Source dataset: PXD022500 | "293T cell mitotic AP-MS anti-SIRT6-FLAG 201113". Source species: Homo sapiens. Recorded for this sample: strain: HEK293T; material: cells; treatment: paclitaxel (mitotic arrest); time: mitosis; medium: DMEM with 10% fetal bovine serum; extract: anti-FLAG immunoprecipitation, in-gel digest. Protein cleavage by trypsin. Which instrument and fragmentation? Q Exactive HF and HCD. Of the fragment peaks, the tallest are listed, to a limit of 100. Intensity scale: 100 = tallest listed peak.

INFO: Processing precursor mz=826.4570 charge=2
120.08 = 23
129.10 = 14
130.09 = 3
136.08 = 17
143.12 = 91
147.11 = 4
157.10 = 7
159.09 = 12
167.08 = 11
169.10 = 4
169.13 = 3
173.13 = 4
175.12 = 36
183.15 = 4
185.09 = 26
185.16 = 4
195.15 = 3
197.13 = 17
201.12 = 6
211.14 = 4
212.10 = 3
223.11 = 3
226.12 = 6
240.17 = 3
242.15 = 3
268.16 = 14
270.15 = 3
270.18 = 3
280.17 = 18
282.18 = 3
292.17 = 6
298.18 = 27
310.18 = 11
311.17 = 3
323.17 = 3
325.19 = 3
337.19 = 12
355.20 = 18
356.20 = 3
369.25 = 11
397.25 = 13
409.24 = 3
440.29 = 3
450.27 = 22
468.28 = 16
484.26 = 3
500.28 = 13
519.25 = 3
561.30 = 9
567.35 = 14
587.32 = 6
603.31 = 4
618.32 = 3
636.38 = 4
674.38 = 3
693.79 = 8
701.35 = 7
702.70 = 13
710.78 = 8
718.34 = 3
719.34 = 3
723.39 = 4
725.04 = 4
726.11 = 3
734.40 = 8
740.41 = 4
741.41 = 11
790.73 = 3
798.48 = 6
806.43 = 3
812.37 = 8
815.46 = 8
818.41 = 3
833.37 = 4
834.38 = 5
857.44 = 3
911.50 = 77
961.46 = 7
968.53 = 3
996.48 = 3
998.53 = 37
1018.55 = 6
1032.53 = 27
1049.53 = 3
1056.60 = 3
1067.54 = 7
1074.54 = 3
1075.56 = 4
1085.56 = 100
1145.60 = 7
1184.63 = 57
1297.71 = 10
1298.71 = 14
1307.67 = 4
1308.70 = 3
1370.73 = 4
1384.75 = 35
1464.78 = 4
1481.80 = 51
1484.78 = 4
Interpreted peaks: 175.12 y1+; 500.28 y4+; 587.32 y5+; 701.35 y6+; 911.50 y8+; 998.53 y9+; 1085.56 y10+; 1184.63 y11+; 1297.71 y12+; 1384.75 y13+; 1481.80 y14+; 268.16 b2+; 355.20 b3+; 468.28 b4+; 567.35 b5+; 741.41 b7+; 1067.54 y10-H2O+; 1464.78 y14-NH3+; 337.19 b3-H2O+; 450.27 b4-H2O+; 636.38 b6-H2O+; 143.12 a1+; 240.17 a2+; 440.29 a4+; 157.10 internal PS-CO; 167.08 internal PS-H2O; 173.13 internal SI-CO; 183.15 internal PL-CO; 185.09 internal PS; 201.12 internal SI; 211.14 internal PL; 280.17 internal PSI-H2O; 298.18 internal PSI; 325.19 internal PLN; 397.25 internal PSIV; 1298.71 y12+ M+1
Sequence: (+57.02)-IPSIVSSPLNSPLDR
How sure: 0.85
Alternative assignments: none
Modifications: carbamidomethylation on the N-terminus
Chemical formula: C72H122N20O24
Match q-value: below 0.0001
From protein: Nuclear pore complex protein Nup153 (NUP153, P49790)
Species: Homo sapiens